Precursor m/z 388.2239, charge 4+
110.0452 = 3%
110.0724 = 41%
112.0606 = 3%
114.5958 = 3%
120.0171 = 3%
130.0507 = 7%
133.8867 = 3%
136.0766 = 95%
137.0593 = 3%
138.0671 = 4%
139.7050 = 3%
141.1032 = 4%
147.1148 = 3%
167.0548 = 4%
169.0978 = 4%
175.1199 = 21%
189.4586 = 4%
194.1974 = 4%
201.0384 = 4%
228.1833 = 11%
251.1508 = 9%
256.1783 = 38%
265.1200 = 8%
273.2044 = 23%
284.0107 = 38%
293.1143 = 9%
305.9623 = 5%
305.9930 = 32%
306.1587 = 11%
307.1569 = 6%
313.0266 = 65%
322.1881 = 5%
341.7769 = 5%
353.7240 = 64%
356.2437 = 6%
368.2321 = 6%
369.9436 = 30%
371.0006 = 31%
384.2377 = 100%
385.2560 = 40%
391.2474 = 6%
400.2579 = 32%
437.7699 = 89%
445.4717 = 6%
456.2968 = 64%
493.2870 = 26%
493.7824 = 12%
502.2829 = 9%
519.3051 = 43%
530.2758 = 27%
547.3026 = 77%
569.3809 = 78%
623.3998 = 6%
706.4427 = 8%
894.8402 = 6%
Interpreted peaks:
175.12,y1 +R
385.26,y3 +PL
456.30,y4 +A
569.38,y5 +L
706.44,y6 +H
353.72,y6++
437.77,y8++ +PA
256.18,b2 +RV
384.24,b3 +Q
547.30,b4 +Y
368.23,y3-NH3
493.29,y9-H2O++
493.78,y9-NH3++
530.28,b4-NH3
228.18,a2
356.24,a3
519.31,a4
141.10,PA-CO internal
169.10,PA internal
251.15,HL internal
265.12,YE-CO internal
293.11,YE internal
306.16,PAH internal
322.19,AHL internal
110.07,imm. H
136.08,imm. Y
Assignment: RVQYEPAHLAPLR (0.99)
Mods: none; Chemical formula: C70H112N22O18; Theoretical neutral mass: 1548.8525 Da

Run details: Species: Homo sapiens. Peptide fragmentation: HCD.